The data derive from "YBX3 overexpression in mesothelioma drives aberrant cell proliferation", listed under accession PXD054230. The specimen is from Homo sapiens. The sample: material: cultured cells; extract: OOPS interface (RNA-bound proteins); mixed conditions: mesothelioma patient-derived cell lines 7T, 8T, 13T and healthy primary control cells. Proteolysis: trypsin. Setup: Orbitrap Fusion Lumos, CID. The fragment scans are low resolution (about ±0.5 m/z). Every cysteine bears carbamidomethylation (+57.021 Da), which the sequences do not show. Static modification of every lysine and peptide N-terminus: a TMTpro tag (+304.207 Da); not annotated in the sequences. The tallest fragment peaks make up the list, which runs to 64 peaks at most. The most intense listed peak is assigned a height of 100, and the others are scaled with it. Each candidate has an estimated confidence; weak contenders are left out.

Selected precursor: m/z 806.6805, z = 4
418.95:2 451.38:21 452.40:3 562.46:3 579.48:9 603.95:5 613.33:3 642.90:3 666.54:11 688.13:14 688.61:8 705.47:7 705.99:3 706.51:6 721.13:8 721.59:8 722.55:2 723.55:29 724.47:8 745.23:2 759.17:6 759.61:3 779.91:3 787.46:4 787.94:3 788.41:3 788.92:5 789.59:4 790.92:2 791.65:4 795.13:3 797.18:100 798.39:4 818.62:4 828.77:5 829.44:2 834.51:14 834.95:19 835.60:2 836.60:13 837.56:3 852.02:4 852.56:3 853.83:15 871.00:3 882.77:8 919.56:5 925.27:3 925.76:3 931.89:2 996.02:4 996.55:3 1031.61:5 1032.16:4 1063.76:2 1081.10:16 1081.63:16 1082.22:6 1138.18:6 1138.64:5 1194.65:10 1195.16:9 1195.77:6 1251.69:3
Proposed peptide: ISGVALHDQGQYECQAVNIIGSQK
Probability correct: 99%
Other possibilities: nothing close
PTMs: only the fixed ones; Molecular formula: C127[13C]14H229N35[15N]4O44S; Error: -0.7 ppm; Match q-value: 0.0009; Protein match: Peroxidasin homolog (PXDN, Q92626); Protein positions: 489-512; Taxon: Homo sapiens; Stretches of unproven order: I1-Q11, C14-Q15
Explained peaks:
b19+++ 797.18
y4+ 723.55
y1+ 451.38
b17++ 1081.10
y5+ 836.60
y3+ 666.54
b19++ 1194.65
y2+ 579.48
y4+ isotope 724.47
y4-H2O+ 705.47
b18++ 1138.18
b16++ 1031.61
b12++ 787.46
y5-H2O+ 818.62
b13++ 852.02
b15++ 996.02
y1+ isotope 452.40
y5+ isotope 837.56
b11++ 705.99
y7+ 1063.76